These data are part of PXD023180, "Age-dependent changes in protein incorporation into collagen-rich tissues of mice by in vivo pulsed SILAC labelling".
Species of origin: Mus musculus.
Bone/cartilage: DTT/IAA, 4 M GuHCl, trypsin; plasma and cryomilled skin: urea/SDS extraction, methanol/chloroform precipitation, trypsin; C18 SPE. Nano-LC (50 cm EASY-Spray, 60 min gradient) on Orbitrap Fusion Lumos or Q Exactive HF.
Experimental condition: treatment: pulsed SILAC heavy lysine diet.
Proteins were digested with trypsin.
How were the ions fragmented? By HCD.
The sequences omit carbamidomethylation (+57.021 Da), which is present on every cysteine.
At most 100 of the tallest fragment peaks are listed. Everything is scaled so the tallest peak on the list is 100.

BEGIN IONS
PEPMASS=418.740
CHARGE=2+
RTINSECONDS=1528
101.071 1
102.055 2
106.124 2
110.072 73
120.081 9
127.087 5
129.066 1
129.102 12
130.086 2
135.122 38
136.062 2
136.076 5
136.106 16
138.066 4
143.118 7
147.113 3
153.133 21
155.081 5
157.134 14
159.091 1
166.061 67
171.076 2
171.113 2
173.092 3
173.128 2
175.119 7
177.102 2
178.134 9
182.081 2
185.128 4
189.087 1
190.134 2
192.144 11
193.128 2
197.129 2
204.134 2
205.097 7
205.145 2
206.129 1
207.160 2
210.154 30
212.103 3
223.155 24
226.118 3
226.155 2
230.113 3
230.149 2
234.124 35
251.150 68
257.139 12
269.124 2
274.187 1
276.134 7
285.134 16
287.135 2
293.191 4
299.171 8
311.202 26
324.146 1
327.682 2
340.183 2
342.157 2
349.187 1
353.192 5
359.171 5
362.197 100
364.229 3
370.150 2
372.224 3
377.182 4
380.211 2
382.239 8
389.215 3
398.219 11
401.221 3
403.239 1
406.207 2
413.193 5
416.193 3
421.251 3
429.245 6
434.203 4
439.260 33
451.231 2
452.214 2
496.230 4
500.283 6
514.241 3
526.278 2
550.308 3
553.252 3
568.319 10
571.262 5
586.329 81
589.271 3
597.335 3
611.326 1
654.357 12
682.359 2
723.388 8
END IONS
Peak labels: y1 +K(+6) = 153.133 | y2 +G = 210.154 | y3 +T = 311.202 | y4 +A = 382.239 | y5 +G = 439.260 | y6 +F = 586.329 | y7 +H = 723.388 | y7^2 = 362.197 | b2 +IH = 251.150 | b3 +F = 398.219 | b5 +GA = 526.278 | y1-H2O = 135.122 | y1-NH3 = 136.106 | y2-H2O = 192.144 | y2-NH3 = 193.128 | y3-H2O = 293.191 | y4-H2O = 364.229 | y5-H2O = 421.251 | y6-H2O = 568.319 | y7-H2O^2 = 353.192 | b3-H2O = 380.211 | a2 = 223.155 | internal GA-CO = 101.071 | internal GA = 129.066 | internal AT-H2O = 155.081 | internal AT = 173.092 | internal FG-CO = 177.102 | internal FG = 205.097 | internal GAT-H2O = 212.103 | internal GAT = 230.113 | internal HF-CO = 257.139 | internal FGA = 276.134 | internal HF = 285.134 | internal GATG = 287.135 | internal HFG = 342.157 | internal FGAT = 377.182 | internal HFGA = 413.193 | immonium H = 110.072 | immonium F = 120.081
Match: IHFGATGK(+6)
ID confidence: firm, 99%
PTMs: a heavy SILAC label on K8
Formula: C32[13C]6H59N11O10
Theoretical neutral mass: 835.4648 Da
Share of listed intensity explained: 69%
Backbone bonds with an ion: 7 of 7
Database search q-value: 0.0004
Neutral mass: 835.465 Da
Order not fixed by the main ion series: none